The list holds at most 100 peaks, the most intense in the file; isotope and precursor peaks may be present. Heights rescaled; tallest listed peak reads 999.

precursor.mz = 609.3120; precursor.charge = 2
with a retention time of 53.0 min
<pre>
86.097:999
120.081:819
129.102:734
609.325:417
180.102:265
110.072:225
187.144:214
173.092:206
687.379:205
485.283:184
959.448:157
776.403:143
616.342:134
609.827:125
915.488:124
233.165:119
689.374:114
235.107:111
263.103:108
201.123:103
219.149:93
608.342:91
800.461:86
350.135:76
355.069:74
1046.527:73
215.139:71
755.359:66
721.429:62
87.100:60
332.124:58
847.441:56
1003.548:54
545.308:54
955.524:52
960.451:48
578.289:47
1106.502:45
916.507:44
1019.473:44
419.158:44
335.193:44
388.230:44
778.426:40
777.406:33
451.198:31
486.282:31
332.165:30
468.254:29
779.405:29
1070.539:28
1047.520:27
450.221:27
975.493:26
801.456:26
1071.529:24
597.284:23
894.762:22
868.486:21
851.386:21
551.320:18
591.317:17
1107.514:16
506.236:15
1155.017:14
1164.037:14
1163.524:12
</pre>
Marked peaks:
  551.320 y4
  721.429 y6 +LG
  868.486 y7 +F
  955.524 y8 +S
  1070.539 y9 +D
  263.103 b2 +FD
  350.135 b3 +S
  1071.529 b9
  129.102 y1-H2O
  591.317 y5-NH3
  332.124 b3-H2O
  235.107 a2
  86.097 imm. L/I
  120.081 imm. F
  87.100 imm. L/I 13C
Peptide call: FDSFLGFKEK (high)
Modified residues: none
Formula: C59H84N12O16
Precursor error: -2.8 ppm
Intensity explained: 43%
Bond coverage: 6 of 9
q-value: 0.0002
Protein: Zinc finger protein 318 (Znf318, Q99PP2)
Stretches of unproven order: L5-G6, F7-E9
Probable second peptide in the scan: LM(ox)GFASFDSTK/2 at m/z 610.29, with y3 335.193, y4 450.221, y7 755.359, y9 959.448

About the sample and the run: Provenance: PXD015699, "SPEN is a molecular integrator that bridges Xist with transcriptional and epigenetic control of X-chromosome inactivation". The sample was obtained from Mus musculus. Sample details: material: nuclear extract; extract: GFP-trap immunoprecipitate. Digestion protease: trypsin. The fragmentation method was HCD, and the measurements were made on Q Exactive HF-X.